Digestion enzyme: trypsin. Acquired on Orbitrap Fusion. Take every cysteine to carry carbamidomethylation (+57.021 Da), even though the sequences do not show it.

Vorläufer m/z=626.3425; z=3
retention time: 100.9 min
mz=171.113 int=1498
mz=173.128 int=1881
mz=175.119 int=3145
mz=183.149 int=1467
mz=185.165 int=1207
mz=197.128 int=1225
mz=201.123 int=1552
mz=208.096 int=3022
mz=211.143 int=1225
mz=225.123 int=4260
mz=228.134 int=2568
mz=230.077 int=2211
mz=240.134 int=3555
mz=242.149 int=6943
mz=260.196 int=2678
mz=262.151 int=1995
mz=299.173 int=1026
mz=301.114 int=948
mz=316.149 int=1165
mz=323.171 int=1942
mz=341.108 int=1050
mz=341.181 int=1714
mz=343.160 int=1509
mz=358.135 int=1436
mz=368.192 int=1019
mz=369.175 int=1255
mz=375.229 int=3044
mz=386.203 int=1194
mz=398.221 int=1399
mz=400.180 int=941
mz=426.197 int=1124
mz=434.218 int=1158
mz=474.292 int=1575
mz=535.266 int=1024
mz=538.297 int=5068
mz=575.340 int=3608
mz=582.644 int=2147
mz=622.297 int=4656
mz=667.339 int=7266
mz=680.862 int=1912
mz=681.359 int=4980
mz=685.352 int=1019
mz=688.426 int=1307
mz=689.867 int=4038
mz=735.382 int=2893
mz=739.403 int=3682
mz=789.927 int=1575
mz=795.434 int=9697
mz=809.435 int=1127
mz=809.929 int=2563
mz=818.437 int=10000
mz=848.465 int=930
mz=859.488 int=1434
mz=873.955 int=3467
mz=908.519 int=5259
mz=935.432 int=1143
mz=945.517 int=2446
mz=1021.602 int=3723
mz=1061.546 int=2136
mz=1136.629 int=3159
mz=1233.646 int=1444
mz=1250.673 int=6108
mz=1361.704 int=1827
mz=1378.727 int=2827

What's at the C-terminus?
Arginine, symbol R.

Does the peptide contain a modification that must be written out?
No, there is none to report.

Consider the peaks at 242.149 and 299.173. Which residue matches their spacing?
A residue mass of 57.021, that of glycine (G), matches the observed gap of 57.024.

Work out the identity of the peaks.
175.119 y1 +R | 262.151 y2 +S | 538.297 y4 +YL | 667.339 y5 +E | 795.434 y6 +K | 398.221 y6++ | 908.519 y7 +I | 1021.602 y8 +L | 1136.629 y9 +D | 1250.673 y10 +N | 1378.727 y11 +Q | 689.867 y11++ | 739.403 y12++ +V | 789.927 y13++ +T | 818.437 y14++ +G | 242.149 b2 +LQ | 299.173 b3 +G | 1233.646 y10-NH3 | 1361.704 y11-NH3 | 680.862 y11-H2O++ | 681.359 y11-NH3++ | 809.435 y14-H2O++ | 809.929 y14-NH3++ | 873.955 y15-NH3++ | 225.123 b2-NH3 | 173.128 int. TV-CO | 201.123 int. TV | 228.134 int. VQ | 230.077 int. ND | 343.160 int. NDL | 358.135 int. QND | 386.203 int. QGTV

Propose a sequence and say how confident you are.
LQGTVQNDLIKEYLSR (0.99)

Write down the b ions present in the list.
b2 and b3.

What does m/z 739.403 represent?
The signal at m/z 739.403 corresponds to y12++, namely the last 12 residues (VQNDLIKEYLSR), charge 2+.

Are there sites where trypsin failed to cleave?
Total missed: 1 (after K11).

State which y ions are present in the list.
y1, y2, y4, y5, y6, y7, y8, y9, y10, y11, y12, y13 and y14.